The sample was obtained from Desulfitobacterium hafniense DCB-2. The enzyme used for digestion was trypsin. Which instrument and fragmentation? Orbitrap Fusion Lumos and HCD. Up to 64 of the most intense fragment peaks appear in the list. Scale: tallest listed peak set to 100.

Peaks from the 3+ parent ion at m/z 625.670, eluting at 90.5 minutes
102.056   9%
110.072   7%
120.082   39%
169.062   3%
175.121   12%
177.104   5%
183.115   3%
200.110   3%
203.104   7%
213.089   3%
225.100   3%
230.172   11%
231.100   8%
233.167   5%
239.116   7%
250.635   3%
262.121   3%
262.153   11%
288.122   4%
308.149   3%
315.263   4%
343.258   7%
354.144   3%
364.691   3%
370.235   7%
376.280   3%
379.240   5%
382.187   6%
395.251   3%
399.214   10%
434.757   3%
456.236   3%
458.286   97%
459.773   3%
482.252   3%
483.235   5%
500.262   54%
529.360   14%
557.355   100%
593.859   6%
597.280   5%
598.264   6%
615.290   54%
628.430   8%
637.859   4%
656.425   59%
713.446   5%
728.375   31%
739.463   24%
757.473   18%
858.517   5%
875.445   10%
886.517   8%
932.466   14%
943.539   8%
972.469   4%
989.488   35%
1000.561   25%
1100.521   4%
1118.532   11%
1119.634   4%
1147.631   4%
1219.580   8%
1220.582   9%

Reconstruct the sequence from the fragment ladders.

Precursor m/z 625.670 at 3+ works out to 1873.988 Da neutral mass.

y ions in order from the C-terminus, measured from water plus a proton (19.018):
y1 175.121: +156.103 = R
y2 262.153: +87.032 = S
y3 399.214: +137.061 = H
y4 500.262: +101.048 = T
y5 615.290: +115.028 = D
y6 728.375: +113.085 = L/I
y7 875.445: +147.070 = F
y8 932.466: +57.021 = G
y9 989.488: +57.022 = G
y10 1118.532: +129.044 = E
y11 1219.580: +101.048 = T
Interval from the last y ion to the full peptide (MH+): 655.42 = residues left unassigned

From the N-terminus, the b series, with one proton (1.007) as its origin:
b1 343.258: +342.251 = L/I with the terminal +229.16
b2 458.286: +115.028 = D
b3 557.355: +99.069 = V
b4 656.425: +99.070 = V
b5 757.473: +101.048 = T
b6 886.517: +129.044 = E
b7 943.539: +57.022 = G
b8 1000.561: +57.022 = G
b9 1147.631: +147.070 = F

Calculated mass 1873.974 Da; matched peptide [TMT6plex]-LDVVTEGGFIDTHSR. Caveat: nothing in these steps tells L from I.

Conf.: confident
Assignments:
102.056 → imm E
110.072 → imm H
120.082 → imm F
175.121 → y1
200.110 → y3++
203.104 → internal TE-CO
213.089 → internal TE-H2O
225.100 → internal HS
230.172 → intact tag
231.100 → internal TE
239.116 → internal TH
250.635 → y4++
262.121 → internal GGF
262.153 → y2
288.122 → internal TEG
308.149 → y5++
315.263 → a1
343.258 → b1
354.144 → internal DTH
364.691 → y6++
382.187 → y3-NH3
399.214 → y3
458.286 → b2
482.252 → y4-H2O
483.235 → y4-NH3
500.262 → y4
529.360 → a3
557.355 → b3
597.280 → y5-H2O
598.264 → y5-NH3
615.290 → y5
628.430 → a4
656.425 → b4
728.375 → y6
739.463 → b5-H2O
757.473 → b5
858.517 → a6
875.445 → y7
886.517 → b6
932.466 → y8
943.539 → b7
972.469 → y9-NH3
989.488 → y9
1000.561 → b8
1100.521 → y10-H2O
1118.532 → y10
1119.634 → a9
1147.631 → b9
1219.580 → y11
1220.582 → y11 isotope